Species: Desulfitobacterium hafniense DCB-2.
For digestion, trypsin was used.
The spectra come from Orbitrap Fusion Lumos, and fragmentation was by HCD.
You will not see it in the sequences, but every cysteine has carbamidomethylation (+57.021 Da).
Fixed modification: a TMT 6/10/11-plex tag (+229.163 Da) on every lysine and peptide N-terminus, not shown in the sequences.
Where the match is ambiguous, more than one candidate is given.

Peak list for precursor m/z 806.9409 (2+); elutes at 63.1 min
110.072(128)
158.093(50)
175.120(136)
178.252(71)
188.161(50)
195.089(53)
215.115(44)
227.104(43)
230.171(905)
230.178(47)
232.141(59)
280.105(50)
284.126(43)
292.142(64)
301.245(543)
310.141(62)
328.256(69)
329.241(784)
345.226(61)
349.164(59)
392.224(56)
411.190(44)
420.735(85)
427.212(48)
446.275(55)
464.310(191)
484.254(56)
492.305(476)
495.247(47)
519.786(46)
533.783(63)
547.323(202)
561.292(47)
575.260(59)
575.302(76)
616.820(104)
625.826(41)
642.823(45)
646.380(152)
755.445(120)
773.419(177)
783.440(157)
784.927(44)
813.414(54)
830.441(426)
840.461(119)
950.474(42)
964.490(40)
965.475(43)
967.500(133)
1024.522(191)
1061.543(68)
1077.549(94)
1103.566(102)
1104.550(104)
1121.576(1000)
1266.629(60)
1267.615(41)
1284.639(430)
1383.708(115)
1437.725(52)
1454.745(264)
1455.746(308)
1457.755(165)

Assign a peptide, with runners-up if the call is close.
{"VYPGHGPETTIGR": "99%"}

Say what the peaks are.
y11+ (1121.576), cleaved tag (230.171), b1+ (329.241), a1+ (301.245), b2+ (492.305), y12+ (1284.639), y8+ (830.441), y5+ (547.323), y10+ (1024.522), a2+ (464.310), y7+ (773.419), b5+ (783.440), b4+ (646.380), y1+ (175.120), y9+ (967.500), Imm-H (110.072), a5+ (755.445), b6+ (840.461), y11-NH3+ (1104.550), y11-H2O+ (1103.566), b6++ (420.735), b9-H2O++ (575.302), PGH internal (292.142), b8++ (533.783), y3+ (345.226), y12-H2O+ (1266.629), PGHG internal (349.164), PGHGPE internal (575.260), y2+ (232.141), y9++ (484.254), y4+ (446.275), y8-NH3+ (813.414), GH internal (195.089), y1-NH3+ (158.093), y11++ (561.292), y12++ (642.823), y2-NH3+ (215.115), PE internal (227.104), GPE internal (284.126), y9-NH3+ (950.474), y12-NH3+ (1267.615), b10-H2O++ (625.826)

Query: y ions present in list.
y1, y2, y3, y4, y5, y7, y8, y9, y10, y11 and y12.

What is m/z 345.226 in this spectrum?
The annotation at m/z 345.226 is y3+, which stands for the last 3 residues (IGR), charge 1+.

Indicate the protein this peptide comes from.
Beta-lactamase domain protein (Dhaf_3607, B8FQT7), residues 184 to 196.